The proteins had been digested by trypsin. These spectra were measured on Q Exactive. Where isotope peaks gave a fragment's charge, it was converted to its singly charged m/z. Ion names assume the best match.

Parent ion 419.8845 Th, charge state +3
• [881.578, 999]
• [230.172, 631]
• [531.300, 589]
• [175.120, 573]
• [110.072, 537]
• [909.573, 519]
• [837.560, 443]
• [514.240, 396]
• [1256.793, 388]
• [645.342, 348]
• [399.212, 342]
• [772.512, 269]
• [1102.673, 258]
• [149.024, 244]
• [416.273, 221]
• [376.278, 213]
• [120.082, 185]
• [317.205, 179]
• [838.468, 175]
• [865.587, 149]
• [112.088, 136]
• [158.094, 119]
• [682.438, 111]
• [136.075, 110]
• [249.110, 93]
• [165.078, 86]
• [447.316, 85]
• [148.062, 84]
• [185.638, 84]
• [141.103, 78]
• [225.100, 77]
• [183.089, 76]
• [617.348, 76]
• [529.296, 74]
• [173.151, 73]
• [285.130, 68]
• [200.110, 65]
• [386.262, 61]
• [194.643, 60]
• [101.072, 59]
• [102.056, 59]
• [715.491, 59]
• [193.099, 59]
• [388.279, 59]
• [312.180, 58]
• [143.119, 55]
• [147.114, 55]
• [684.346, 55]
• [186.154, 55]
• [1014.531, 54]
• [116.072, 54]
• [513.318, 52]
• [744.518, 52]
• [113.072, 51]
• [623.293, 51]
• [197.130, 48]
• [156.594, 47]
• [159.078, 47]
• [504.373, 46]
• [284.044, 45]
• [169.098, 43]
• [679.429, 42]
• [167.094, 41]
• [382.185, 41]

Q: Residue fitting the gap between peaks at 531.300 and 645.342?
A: Measured gap 114.042 versus residue mass 114.043: a match to asparagine (N).

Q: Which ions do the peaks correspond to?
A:
y(1) +R	175.120
y(2) +H	312.180
y(2)²⁺	156.594
y(3) +S	399.212
y(3)²⁺	200.110
y(4) +D	514.240
b(1) +[TMT6plex]-S	317.205
b(2) +V	416.273
b(3) +D	531.300
b(4) +N	645.342
y(1)-NH3	158.094
y(3)-NH3	382.185
y(4)-NH3²⁺	249.110
a(2)	388.279
a(4)	617.348
imm. H	110.072
imm. R-NH3	112.088
cleaved tag	230.172

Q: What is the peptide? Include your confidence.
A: [TMT6plex]-SVDNVDSHR
ID confidence: 99%

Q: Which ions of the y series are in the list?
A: y1, y2, y3 and y4.

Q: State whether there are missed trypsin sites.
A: No missed cleavages.

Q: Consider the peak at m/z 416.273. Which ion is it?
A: The ion at m/z 416.273 is b(2), corresponding to the first 2 residues (SV), charge 1+.